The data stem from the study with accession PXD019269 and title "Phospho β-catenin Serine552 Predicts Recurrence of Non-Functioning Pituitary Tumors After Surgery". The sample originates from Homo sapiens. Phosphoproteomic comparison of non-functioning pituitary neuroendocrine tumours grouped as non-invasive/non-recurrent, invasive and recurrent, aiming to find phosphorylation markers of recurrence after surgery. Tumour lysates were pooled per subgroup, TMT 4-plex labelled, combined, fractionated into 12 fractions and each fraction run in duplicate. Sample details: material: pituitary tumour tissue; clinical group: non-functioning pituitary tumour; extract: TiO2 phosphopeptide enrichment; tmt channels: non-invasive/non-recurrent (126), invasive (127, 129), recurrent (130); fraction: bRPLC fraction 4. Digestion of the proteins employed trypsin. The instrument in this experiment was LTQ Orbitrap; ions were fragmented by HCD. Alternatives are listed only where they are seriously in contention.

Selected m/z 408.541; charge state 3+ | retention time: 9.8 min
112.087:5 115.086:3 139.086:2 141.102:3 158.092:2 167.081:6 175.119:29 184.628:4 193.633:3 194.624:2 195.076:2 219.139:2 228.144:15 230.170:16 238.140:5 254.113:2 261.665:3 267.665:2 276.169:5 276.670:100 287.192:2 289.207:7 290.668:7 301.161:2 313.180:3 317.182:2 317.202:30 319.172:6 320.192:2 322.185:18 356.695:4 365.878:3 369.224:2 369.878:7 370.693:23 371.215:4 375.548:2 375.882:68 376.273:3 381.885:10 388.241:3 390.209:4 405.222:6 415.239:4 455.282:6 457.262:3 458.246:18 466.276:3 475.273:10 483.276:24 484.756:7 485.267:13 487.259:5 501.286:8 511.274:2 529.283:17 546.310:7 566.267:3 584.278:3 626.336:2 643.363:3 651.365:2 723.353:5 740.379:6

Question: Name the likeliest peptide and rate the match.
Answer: [TMT6plex]-SPS[Phospho]PASGRR (99%)

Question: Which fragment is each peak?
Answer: precursor-H3PO4³⁺ at 375.882 | b1 at 317.202 | y1 at 175.119 | b3-H3PO4 at 483.276 | y4-NH3 at 458.246 | y6²⁺ at 322.185 | y5-NH3 at 529.283 | intact tag at 230.170 | y4 at 475.273 | a1 at 289.207 | y5 at 546.310 | y8-H3PO4²⁺ at 405.222 | imm R-NH3 at 112.087 | y4²⁺ at 238.140 | y7-H3PO4²⁺ at 356.695 | y3-NH3 at 371.215 | y3 at 388.241 | y4-H2O at 457.262 | y6 at 643.363 | y6-H2O²⁺ at 313.180 | y1-NH3 at 158.092 | b5-H3PO4 at 651.365 | y6-NH3 at 626.336 | y3²⁺ at 194.624 | internal SGR at 301.161

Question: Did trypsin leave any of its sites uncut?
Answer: 1, located after R8.